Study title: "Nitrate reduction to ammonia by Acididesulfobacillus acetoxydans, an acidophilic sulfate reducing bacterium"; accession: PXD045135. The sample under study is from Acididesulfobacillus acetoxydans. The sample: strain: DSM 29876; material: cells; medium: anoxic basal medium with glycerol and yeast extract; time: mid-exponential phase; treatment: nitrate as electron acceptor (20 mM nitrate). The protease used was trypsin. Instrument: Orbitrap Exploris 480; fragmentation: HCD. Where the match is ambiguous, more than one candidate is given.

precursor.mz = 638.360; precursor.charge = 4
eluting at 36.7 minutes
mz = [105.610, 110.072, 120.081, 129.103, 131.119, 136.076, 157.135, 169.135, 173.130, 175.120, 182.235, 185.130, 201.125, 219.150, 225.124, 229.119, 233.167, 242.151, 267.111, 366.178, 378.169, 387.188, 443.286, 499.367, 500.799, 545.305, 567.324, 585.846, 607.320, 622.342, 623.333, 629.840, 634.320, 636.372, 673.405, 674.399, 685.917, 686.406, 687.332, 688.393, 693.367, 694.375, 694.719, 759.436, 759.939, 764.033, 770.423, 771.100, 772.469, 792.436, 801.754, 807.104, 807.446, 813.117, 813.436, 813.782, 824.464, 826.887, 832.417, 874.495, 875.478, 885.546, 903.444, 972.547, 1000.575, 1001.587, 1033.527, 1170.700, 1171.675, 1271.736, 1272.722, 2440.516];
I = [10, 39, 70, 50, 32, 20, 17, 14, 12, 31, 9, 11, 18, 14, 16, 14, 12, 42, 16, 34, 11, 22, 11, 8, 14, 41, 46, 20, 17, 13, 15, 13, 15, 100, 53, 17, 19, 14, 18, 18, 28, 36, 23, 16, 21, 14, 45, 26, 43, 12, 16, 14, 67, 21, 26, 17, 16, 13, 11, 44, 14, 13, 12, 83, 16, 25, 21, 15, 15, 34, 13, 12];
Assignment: IQVEHPVTEFVTGLDLVKEQIR (confidence 99%)
Elemental formula: C115H188N30O35; Backbone bonds with an ion: 15 of 21; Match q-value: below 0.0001; Protein match: Biotin carboxylase (DEACI_2501, A0A8S0WZR5); Location: 293-314; Protein's organism: Acididesulfobacillus acetoxydans; Observed mass: 2549.411 Da
Assignments:
175.120	y1
545.305	y4
673.405	y5
772.469	y6
885.546	y7
443.286	y7(2+)
1000.575	y8
500.799	y8(2+)
1170.700	y10
585.846	y10(2+)
1271.736	y11
636.372	y11(2+)
685.917	y12(2+)
759.436	y13(2+)
874.495	y15(2+)
972.547	y17(2+)
694.375	y18(3+)
770.423	y20(3+)
813.117	y21(3+)
242.151	b2
607.320	b5
1033.527	b9
225.124	b2-NH3
687.332	b6-NH3
173.130	int. VT-CO
201.125	int. VT
229.119	int. VE
267.111	int. EH
366.178	int. VEH
378.169	int. TEF
387.188	int. TGLD
110.072	immonium H
120.081	immonium F
759.939	y13(2+) M+1